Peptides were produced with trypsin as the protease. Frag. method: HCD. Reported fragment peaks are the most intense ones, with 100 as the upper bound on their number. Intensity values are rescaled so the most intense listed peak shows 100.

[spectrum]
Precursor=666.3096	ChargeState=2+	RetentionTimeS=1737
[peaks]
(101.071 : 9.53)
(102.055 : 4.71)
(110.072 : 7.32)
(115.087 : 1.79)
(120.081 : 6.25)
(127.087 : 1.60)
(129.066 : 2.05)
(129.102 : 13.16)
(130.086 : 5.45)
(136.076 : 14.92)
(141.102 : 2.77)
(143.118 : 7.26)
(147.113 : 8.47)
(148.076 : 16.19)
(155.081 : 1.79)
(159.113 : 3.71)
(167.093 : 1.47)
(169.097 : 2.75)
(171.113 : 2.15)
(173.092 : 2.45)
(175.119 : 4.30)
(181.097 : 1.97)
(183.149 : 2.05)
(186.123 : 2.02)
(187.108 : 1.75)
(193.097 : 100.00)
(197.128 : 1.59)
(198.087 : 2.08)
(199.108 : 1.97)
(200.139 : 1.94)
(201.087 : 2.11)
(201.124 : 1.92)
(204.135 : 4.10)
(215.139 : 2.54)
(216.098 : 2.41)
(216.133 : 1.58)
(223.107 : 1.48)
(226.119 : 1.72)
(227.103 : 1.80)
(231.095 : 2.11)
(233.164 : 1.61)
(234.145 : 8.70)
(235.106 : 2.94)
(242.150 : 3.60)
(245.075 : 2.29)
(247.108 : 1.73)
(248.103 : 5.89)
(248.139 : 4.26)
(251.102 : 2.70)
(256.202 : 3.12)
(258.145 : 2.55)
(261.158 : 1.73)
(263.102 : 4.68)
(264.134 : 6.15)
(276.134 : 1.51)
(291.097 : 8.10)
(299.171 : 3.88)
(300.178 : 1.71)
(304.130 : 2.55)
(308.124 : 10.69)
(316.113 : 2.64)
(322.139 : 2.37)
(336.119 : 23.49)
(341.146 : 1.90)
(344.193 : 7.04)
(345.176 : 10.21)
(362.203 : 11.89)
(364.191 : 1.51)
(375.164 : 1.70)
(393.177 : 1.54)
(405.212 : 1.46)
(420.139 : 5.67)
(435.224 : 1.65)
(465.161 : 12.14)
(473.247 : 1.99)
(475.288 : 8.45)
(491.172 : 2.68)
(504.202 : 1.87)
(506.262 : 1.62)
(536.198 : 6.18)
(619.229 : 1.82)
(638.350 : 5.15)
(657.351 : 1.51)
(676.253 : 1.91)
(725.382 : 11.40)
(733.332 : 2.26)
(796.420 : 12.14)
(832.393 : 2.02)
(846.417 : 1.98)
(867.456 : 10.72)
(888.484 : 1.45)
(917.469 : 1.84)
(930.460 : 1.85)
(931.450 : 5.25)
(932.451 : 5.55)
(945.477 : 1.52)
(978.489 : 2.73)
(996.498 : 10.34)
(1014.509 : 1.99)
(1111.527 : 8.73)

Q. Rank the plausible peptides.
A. (cam)-YDEAASYIQSK
Estimated confidence: 85%
Other possibilities: something else, 15%

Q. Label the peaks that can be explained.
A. 101.071 -> imm Q | 102.055 -> imm E | 129.102 -> y1-H2O | 130.086 -> y1-NH3 | 136.076 -> imm Y | 147.113 -> y1 | 173.092 -> int EA-CO | 193.097 -> a1 | 198.087 -> int QS-H2O | 201.087 -> int EA | 216.098 -> int QS | 216.133 -> y2-H2O | 223.107 -> int SY-CO | 234.145 -> y2 | 242.150 -> int IQ | 245.075 -> int DE | 251.102 -> int SY | 304.130 -> int ASY-H2O | 308.124 -> a2 | 316.113 -> int DEA | 322.139 -> int ASY | 336.119 -> b2 | 344.193 -> y3-H2O | 345.176 -> y3-NH3 | 362.203 -> y3 | 393.177 -> int AASY | 405.212 -> int YIQ | 435.224 -> int ASYI | 465.161 -> b3 | 475.288 -> y4 | 536.198 -> b4 | 638.350 -> y5 | 676.253 -> b6-H2O | 725.382 -> y6 | 796.420 -> y7 | 867.456 -> y8 | 978.489 -> y9-H2O | 996.498 -> y9 | 1111.527 -> y10

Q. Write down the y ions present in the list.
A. y1, y2, y3, y4, y5, y6, y7, y8, y9 and y10.